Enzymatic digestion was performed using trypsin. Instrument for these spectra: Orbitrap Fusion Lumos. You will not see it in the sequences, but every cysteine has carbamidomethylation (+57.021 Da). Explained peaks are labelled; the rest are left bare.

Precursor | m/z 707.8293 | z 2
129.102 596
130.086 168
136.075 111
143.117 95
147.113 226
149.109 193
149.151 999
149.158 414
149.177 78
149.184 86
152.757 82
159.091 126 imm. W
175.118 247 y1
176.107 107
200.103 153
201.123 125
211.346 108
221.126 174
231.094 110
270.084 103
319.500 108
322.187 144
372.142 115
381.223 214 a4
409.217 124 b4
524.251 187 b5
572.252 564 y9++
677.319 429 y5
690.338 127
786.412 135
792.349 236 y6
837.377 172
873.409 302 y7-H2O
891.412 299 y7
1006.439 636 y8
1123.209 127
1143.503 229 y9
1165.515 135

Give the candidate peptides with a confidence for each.
TGLHDVDQGWMR (confidence 0.99)

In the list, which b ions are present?
b4 and b5.

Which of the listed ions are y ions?
y1, y5, y6, y7, y8 and y9.